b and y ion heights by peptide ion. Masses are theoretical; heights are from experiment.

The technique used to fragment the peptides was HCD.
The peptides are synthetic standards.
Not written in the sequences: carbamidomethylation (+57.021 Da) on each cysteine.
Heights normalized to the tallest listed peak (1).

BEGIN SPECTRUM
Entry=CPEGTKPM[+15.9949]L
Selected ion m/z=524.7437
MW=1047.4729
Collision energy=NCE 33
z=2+
m/z (Th)	RelativeIntensity	Annotation
132.102	0.06	y1
258.091	0.27	b2
279.137	0.10	y2
376.190	1.00	y3
387.133	0.48	b3
444.155	0.05	b4
444.728	0.94	y8++
459.196	0.11	b8++
504.285	0.13	y4
545.202	0.04	b5
605.333	0.11	y5
662.354	0.69	y6
673.297	0.05	b6
791.397	0.62	y7
888.450	0.25	y8
END SPECTRUM

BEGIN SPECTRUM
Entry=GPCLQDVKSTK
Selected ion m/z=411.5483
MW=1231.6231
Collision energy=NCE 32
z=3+
m/z (Th)	RelativeIntensity	Annotation
147.113	0.89	y1
155.081	1.00	b2
248.160	0.16	y2
281.682	0.89	y5++
315.112	0.56	b3
335.193	0.82	y3
403.224	0.13	y7++
459.766	0.14	y8++
463.287	0.65	y4
539.782	0.56	y9++
562.356	0.19	y5
588.308	0.15	y10++
677.383	0.55	y6
770.350	0.13	b7
805.441	0.56	y7
END SPECTRUM

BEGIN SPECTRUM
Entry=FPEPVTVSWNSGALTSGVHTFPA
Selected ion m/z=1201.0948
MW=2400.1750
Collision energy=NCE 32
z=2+
m/z (Th)	RelativeIntensity	Annotation
187.108	0.49	y2
245.128	0.74	b2
334.176	0.18	y3
374.171	1.00	b3
570.292	0.52	b5
572.283	0.53	y5
671.340	0.36	b6
770.408	0.40	b7
815.405	0.21	y8
857.440	0.22	b8
983.987	0.41	b19++
1034.510	0.40	b20++
1244.595	0.23	b11
1244.627	0.23	y13
1358.670	0.44	y14
1544.749	0.28	y15
1631.781	0.58	y16
END SPECTRUM

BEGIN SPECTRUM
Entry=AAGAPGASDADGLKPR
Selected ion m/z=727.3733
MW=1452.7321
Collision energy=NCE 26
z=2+
m/z (Th)	RelativeIntensity	Annotation
143.081	0.01	b2
175.119	0.01	y1
200.103	0.11	b3
271.140	0.14	b4
272.172	0.05	y2
368.193	0.01	b5
400.267	0.02	y3
425.214	0.01	b6
479.751	0.01	y9++
496.251	0.03	b7
515.270	0.01	y10++
543.781	0.01	y11++
570.372	0.07	y5
592.307	1.00	y12++
627.826	0.06	y13++
656.336	0.10	y14++
685.399	0.01	y6
691.855	0.03	y15++
698.310	0.01	b9
756.436	0.04	y7
769.348	0.01	b10
871.463	0.03	y8
884.374	0.02	b11
958.495	0.06	y9
1029.532	0.02	y10
1054.480	0.01	b13
1086.554	0.04	y11
1182.575	0.01	b14
1183.607	0.36	y12
1254.644	0.01	y13
1311.665	0.01	y14
END SPECTRUM

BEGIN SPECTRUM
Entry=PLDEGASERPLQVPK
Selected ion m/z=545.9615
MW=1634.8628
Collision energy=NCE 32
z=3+
m/z (Th)	RelativeIntensity	Annotation
147.113	0.36	y1
211.144	0.29	b2
244.166	1.00	y2
326.171	0.15	b3
343.234	0.08	y3
527.306	0.06	y9++
583.296	0.12	b11++
591.336	0.18	y11++
647.325	0.32	b12++
655.857	0.26	y12++
696.859	0.13	b13++
713.370	0.98	y13++
769.912	0.55	y14++
955.448	0.07	b9
END SPECTRUM

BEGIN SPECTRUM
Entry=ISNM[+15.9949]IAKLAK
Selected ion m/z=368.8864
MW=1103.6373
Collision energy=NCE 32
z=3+
m/z (Th)	RelativeIntensity	Annotation
147.113	0.64	y1
201.123	0.14	b2
218.150	0.54	y2
315.166	0.01	b3
322.229	0.02	y6++
331.234	0.50	y3
387.713	0.02	b7++
395.746	0.23	y7++
444.255	0.08	b8++
452.768	0.18	y8++
459.329	0.34	y4
462.202	0.14	b4
496.284	0.26	y9++
530.366	1.00	y5
643.450	0.72	y6
774.418	0.08	b7
790.486	0.26	y7
END SPECTRUM

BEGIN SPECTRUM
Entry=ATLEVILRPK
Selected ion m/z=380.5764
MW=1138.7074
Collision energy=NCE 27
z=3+
m/z (Th)	RelativeIntensity	Annotation
147.113	0.03	y1
173.092	0.35	b2
244.166	0.17	y2
257.179	0.02	y4++
286.176	0.01	b3
313.721	0.13	y5++
363.255	0.21	y6++
400.267	0.27	y3
427.777	0.27	y7++
484.319	0.32	y8++
513.351	0.91	y4
534.842	0.12	y9++
626.435	0.98	y5
725.503	1.00	y6
854.546	0.45	y7
967.630	0.01	y8
END SPECTRUM

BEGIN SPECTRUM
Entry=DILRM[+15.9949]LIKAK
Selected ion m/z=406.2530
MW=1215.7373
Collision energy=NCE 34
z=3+
m/z (Th)	RelativeIntensity	Annotation
147.113	0.48	y1
173.626	0.01	y3++
218.150	0.66	y2
229.118	0.21	b2
230.168	0.02	y4++
249.655	0.04	b4++
323.173	0.03	b5++
346.245	0.36	y3
438.278	0.18	y7++
459.329	0.19	y4
494.820	1.00	y8++
498.303	0.08	b4
535.823	0.01	b9++
572.413	0.04	y5
645.339	0.09	b5
719.448	0.02	y6
758.423	0.06	b6
871.507	0.03	b7
END SPECTRUM